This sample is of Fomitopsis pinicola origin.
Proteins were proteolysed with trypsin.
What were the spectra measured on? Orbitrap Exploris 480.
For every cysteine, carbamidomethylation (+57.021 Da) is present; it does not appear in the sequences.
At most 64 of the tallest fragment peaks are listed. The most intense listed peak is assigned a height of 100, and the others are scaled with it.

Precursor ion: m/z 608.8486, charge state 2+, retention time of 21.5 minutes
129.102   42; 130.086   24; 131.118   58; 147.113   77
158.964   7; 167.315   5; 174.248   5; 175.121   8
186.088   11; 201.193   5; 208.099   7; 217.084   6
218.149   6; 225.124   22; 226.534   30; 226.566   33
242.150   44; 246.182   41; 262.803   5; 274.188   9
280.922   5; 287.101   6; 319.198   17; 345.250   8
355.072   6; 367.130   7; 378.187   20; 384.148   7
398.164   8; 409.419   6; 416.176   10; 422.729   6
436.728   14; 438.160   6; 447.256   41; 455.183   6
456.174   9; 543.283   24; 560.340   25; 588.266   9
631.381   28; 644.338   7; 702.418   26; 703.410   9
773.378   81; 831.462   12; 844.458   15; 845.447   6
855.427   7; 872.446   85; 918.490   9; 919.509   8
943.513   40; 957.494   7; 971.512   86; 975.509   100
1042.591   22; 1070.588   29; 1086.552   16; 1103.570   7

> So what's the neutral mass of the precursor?
Take the m/z, subtract 1.00728, multiply what remains by 2, and you get 1215.683 Da.

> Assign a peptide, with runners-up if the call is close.
RGTEVTEVVVK
Estimated probability: 99%

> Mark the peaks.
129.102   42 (y1-H2O); 130.086   24 (y1-NH3); 131.118   58 (?); 147.113   77 (y1)
158.964   7 (?); 167.315   5 (?); 174.248   5 (?); 175.121   8 (?)
186.088   11 (?); 201.193   5 (?); 208.099   7 (?); 217.084   6 (?)
218.149   6 (?); 225.124   22 (?); 226.534   30 (?); 226.566   33 (?)
242.150   44 (?); 246.182   41 (y2); 262.803   5 (?); 274.188   9 (?)
280.922   5 (?); 287.101   6 (?); 319.198   17 (?); 345.250   8 (y3)
355.072   6 (?); 367.130   7 (?); 378.187   20 (b7-H2O++); 384.148   7 (?)
398.164   8 (?); 409.419   6 (?); 416.176   10 (?); 422.729   6 (?)
436.728   14 (b8++); 438.160   6 (?); 447.256   41 (?); 455.183   6 (?)
456.174   9 (?); 543.283   24 (b5); 560.340   25 (?); 588.266   9 (?)
631.381   28 (?); 644.338   7 (b6); 702.418   26 (?); 703.410   9 (?)
773.378   81 (b7); 831.462   12 (?); 844.458   15 (?); 845.447   6 (?)
855.427   7 (b8-NH3); 872.446   85 (b8); 918.490   9 (?); 919.509   8 (?)
943.513   40 (?); 957.494   7 (?); 971.512   86 (b9); 975.509   100 (?)
1042.591   22 (y10-H2O); 1070.588   29 (b10); 1086.552   16 (?); 1103.570   7 (?)
Probably co-isolated: IQGSEAAIGATAK (2+), giving y2 218.149, b2 242.150, y3 319.198, y5 447.256, y6 560.340, y7 631.381, y8 702.418, y9 831.462, y10 918.490, y11 975.509, y12 1103.570